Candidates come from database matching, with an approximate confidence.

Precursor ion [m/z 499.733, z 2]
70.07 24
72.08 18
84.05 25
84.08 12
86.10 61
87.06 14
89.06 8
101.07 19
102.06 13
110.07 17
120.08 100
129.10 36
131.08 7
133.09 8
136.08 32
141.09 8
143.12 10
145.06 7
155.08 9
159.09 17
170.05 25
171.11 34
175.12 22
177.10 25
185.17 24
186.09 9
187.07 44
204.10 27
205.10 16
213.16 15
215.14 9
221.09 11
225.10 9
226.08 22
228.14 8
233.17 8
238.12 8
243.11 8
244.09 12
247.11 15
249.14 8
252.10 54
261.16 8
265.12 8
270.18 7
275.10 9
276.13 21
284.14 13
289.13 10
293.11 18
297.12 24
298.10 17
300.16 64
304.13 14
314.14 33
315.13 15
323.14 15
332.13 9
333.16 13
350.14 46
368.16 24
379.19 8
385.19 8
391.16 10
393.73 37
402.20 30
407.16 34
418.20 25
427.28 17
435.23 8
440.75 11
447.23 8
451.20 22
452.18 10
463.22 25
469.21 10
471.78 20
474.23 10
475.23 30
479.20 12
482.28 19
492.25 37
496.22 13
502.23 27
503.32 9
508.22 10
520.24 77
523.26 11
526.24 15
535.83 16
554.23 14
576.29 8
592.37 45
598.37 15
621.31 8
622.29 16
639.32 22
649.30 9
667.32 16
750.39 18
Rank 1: LGEYGFQNA (0.99)
Molecular formula: C45H63N11O15
Monoisotopic mass: 997.4505 Da
Matched intensity: 43%
Bond coverage: 6 of 8
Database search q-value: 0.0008
Measured neutral mass: 997.451 Da
Peptide ends: one end was not made by the enzyme
Peak labels: 120.08: imm. F; 520.24: b5; 300.16: b3; 86.10: imm. L/I; 350.14: int GEY; 187.07: y2-NH3; 492.25: a5; 171.11: b2; 407.16: int GEYG; 314.14: y3-H2O; 136.08: imm. Y; 204.10: y2; 502.23: b5-H2O; 463.22: b4; 84.05: imm. E-H2O; 368.16: int YGF; 101.07: imm. Q; 667.32: b6; 315.13: y3-NH3; 87.06: imm. N; 333.16: int GFQ; 496.22: int YGFQ; 102.06: imm. E; 143.12: a2; 332.13: int GEY-H2O; 186.09: y2-H2O; 649.30: b6-H2O; 435.23: a4

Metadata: Species sampled: Mus musculus. This study follows the proteome of the mouse mandible (dentary) through post-mortem time to see which cellular pathways persist or change after death. Dentaries from adult male mice kept at 21 °C after death were collected at 1, 3, 6, 24, 96, 168 and 720 h post-mortem, with three or four dentaries per time point, and compared by label-free spectral counting. Enzymatic digestion was performed using trypsin. Instrument = Q Exactive.